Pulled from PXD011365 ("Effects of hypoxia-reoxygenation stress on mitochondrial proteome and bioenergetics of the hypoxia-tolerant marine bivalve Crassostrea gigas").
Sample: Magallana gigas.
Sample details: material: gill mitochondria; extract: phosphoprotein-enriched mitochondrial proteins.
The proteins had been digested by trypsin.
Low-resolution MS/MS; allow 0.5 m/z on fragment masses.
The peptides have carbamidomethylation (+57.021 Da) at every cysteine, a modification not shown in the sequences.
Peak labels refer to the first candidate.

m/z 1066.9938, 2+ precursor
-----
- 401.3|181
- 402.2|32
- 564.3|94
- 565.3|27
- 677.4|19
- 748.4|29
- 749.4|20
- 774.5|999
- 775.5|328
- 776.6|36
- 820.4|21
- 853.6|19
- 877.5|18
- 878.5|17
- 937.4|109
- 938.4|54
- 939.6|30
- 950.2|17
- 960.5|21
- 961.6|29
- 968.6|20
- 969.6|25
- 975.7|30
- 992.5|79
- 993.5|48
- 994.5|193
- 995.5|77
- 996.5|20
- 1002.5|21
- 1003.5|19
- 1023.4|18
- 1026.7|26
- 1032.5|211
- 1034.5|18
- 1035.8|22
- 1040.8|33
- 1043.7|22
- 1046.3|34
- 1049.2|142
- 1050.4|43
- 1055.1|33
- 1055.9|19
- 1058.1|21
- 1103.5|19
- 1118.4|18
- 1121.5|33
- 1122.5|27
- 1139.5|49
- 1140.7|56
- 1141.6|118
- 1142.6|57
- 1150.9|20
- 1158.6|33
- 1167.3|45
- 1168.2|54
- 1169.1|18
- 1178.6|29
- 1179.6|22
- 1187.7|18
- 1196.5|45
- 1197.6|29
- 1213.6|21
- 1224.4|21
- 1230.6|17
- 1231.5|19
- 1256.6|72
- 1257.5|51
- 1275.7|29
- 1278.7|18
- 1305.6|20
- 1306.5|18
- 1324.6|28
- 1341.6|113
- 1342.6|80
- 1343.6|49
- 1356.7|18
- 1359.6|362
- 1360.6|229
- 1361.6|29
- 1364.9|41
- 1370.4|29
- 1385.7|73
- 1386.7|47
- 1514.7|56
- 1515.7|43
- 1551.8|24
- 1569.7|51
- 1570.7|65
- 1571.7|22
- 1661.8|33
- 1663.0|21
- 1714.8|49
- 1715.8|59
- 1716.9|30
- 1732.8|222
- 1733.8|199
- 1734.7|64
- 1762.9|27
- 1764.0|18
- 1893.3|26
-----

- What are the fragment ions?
  401.3 [y3 +PER], 564.3 [y4 +Y], 677.4 [y5 +L], 774.5 [y6 +P], 937.4 [y7 +Y], 994.5 [y8 +G], 1141.6 [y9 +F], 1256.6 [y10 +D], 1385.7 [y11 +E], 1514.7 [y12 +E], 1661.8 [y13 +F], 1762.9 [y14 +T], 748.4 [b6], 992.5 [b8 +ED], 1139.5 [b9 +F], 1196.5 [b10 +G], 1359.6 [b11 +Y], 1569.7 [b13 +PL], 1732.8 [b14 +Y], 1121.5 [b9-18], 1178.6 [b10-18], 1341.6 [b11-18], 1551.8 [b13-18], 1714.8 [b14-18], 1715.8 [b14-17], 1058.1 [p-18^2], 402.2 [y3 13C], 565.3 [y4 13C], 775.5 [y6 13C], 938.4 [y7 13C], 993.5 [b8 13C], 995.5 [y8 13C], 1142.6 [y9 13C], 1197.6 [b10 13C], 1257.5 [y10 13C], 1360.6 [b11 13C], 1386.7 [y11 13C], 1515.7 [y12 13C], 1663.0 [y13 13C], 1716.9 [b14-17 13C], 1733.8 [b14 13C], 1764.0 [y14 13C]

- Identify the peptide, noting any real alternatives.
  LQETFEEDFGYPLYPER
Reliability: 99%

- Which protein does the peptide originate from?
  Mitochondrial inner membrane protease ATP23 (CGI_10018540, K1RCU4), residues 15 to 31; number of other genes with the same peptide: 1.